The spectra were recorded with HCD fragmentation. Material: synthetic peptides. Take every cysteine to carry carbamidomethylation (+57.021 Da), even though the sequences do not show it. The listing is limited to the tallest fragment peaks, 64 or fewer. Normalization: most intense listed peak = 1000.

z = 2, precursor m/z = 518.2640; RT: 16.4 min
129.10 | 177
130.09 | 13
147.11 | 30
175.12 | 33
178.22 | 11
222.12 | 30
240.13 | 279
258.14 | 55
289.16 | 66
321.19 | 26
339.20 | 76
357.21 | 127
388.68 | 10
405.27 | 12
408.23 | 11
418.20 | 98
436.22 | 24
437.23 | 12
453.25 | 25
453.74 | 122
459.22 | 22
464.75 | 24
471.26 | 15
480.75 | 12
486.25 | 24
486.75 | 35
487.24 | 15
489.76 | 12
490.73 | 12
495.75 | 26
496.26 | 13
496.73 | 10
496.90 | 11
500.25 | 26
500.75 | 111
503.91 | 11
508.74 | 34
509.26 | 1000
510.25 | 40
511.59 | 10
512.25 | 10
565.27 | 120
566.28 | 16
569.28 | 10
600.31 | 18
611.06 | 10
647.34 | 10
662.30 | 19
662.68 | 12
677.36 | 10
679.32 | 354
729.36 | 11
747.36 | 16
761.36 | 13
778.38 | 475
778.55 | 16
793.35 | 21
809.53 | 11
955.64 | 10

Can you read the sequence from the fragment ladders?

Given a precursor m/z of 518.2640 and a charge of 2+, the neutral mass equals 1034.513 Da.

y series, read from the C-terminus, beginning at water plus a proton (19.018):
y1 175.12: +156.10 = R
y2 289.16: +114.04 = N
y3 418.20: +129.04 = E
y4 565.27: +147.07 = F
y5 679.32: +114.05 = N
y6 778.38: +99.06 = V
How far from the last y ion to MH+? 257.14 = perhaps E + K, or R + T (order unknown)

b series, reading in from the N-terminus, initial value a proton (1.007):
b2 258.14: +257.13 = perhaps A + W, or E + K, or R + T (order unknown)
b3 357.21: +99.07 = V
b4 471.26: +114.05 = N
b6 747.36: +276.10 = perhaps E + F (order unknown)
Delta (MH+ - H2O - last b): 270.15 = perhaps N + R (order unknown)

So far the sequence reads [257.13 Da]VNFENR, with masses in place of the unread parts.

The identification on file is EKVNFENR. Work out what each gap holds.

257.13 Da is EK, whose residues add up to 257.138.
Calculated mass 1034.515 Da; observed 1034.513 Da.

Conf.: confident
Fragment ions:
175.12	y_1
240.13	b_2-H2O
258.14	b_2
289.16	y_2
339.20	b_3-H2O
357.21	b_3
418.20	y_3
453.25	b_4-H2O
453.74	y_7 2+
471.26	b_4
509.26	parent-H2O 2+
565.27	y_4
600.31	b_5-H2O
679.32	y_5
729.36	b_6-H2O
747.36	b_6
761.36	y_6-NH3
778.38	y_6